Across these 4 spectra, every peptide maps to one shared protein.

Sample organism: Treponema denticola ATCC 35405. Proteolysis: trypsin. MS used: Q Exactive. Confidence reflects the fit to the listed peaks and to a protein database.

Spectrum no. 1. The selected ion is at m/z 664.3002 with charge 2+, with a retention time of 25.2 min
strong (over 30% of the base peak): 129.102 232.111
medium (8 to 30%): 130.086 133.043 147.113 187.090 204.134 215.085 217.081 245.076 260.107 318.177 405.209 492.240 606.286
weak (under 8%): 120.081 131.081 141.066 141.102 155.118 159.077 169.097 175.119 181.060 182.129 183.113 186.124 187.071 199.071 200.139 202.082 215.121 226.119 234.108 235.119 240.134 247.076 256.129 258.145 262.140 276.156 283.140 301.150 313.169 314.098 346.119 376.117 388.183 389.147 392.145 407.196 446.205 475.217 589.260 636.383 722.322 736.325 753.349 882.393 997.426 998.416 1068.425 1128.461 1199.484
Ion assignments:
120.08 immonium F
129.10 y1-H2O
130.09 y1-NH3
147.11 y1
182.13 b2-H2O
183.11 b2-NH3
186.12 y2-H2O
200.14 b2
204.13 y2
301.15 y3-NH3
313.17 b3-H2O
318.18 y3
376.12 internal MDE
388.18 y4-NH3
392.15 internal DEF
405.21 y4
446.21 b4
475.22 y5-NH3
492.24 y5
589.26 y6-NH3
606.29 y6
722.32 b6
736.33 y7-NH3
753.35 y7
882.39 y8
997.43 y9
1128.46 y10
1199.48 y11
Candidate: KAMDEFNSSNGK
Confidence: confident

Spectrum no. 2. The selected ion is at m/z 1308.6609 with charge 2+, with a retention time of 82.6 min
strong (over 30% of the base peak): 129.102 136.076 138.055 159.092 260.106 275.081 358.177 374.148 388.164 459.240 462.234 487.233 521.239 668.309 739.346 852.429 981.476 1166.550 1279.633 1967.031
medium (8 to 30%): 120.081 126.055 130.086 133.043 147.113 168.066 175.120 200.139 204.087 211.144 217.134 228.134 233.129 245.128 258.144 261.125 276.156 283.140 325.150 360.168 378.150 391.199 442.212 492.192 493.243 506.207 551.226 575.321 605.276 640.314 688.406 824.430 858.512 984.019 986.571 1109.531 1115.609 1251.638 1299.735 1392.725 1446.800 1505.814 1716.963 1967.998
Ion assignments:
120.08 immonium F
129.10 y1-H2O
130.09 y1-NH3
133.04 immonium C(cam)
136.08 immonium Y
147.11 y1
159.09 immonium W
200.14 internal NL-CO
228.13 internal NL
233.13 internal YP-CO
258.14 y2-H2O
260.11 b2
261.13 internal YP
275.08 internal C(+57.02)N
276.16 y2
358.18 internal YPP
374.15 b3
388.16 internal C(+57.02)NL
391.20 internal NLY
459.24 a4
462.23 y3
487.23 b4
521.24 internal YPPY
551.23 internal C(+57.02)NLY
575.32 y4
668.31 internal PPYYF
688.41 y5
739.35 internal PPYYFA
858.51 y7
984.02 y17^2+
986.57 y9
1115.61 y10
1299.74 y12
1446.80 y13
1967.03 y17
Candidate: VC(+57.02)NLYPPYYFALEGAGILLWEK
Confidence: confident

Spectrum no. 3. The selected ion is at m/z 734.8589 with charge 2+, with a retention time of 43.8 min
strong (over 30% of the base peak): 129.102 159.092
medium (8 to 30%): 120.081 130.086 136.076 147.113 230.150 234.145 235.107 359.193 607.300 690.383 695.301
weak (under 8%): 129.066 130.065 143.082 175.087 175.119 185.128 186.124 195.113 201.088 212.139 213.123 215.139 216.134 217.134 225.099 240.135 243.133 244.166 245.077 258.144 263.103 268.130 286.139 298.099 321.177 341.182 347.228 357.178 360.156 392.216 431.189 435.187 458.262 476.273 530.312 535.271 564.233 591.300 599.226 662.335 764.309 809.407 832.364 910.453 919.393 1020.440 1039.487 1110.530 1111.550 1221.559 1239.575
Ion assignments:
120.08 immonium F
129.10 y1-H2O
130.09 y1-NH3
147.11 y1
212.14 b2-H2O
213.12 b2-NH3
216.13 y2-H2O
230.15 b2
234.15 y2
341.18 b3-H2O
347.23 y3
359.19 b3
435.19 internal TFAD
458.26 y4-H2O
476.27 y4
591.30 y5
662.34 y6
809.41 y7
910.45 y8
1039.49 y9
1110.53 y10
1221.56 y11-H2O
1239.58 y11
Candidate: TKEAETFADELSK
Confidence: confident

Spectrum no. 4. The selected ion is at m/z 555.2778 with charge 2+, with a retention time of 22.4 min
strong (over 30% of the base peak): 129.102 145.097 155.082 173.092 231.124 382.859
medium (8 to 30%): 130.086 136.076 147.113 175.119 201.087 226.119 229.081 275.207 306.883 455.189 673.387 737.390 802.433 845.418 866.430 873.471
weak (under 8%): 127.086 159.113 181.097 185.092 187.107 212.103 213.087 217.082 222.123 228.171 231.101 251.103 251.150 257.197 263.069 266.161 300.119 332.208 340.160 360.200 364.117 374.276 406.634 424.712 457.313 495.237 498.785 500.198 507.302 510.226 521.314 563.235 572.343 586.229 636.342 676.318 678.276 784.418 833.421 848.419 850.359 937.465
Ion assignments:
129.10 y1-H2O
130.09 y1-NH3
145.10 a2
147.11 y1
155.08 b2-H2O
173.09 b2
226.12 b3-H2O
257.20 y2-H2O
275.21 y2
364.12 internal TDM(+15.99)
374.28 y3
424.71 y7-H2O^2+
457.31 y4-CH4SO
521.31 y4
572.34 y5-CH4SO
636.34 y5
673.39 y6-CH4SO
737.39 y6
802.43 y7-CH4SO
848.42 y7-H2O
866.43 y7
873.47 y8-CH4SO
937.47 y8
Candidate: ATAETDM(+15.99)VKK
Confidence: confident

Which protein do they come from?
Lipoprotein, putative (TDE_0993, Q73P07).

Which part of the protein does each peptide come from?
TKEAETFADELSK (100-112), VCNLYPPYYFALEGAGILLWEK (314-335), ATAETDMVKK (414-423), KAMDEFNSSNGK (466-477).

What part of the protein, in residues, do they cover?
Sequence coverage: 57/477 residues, 12%.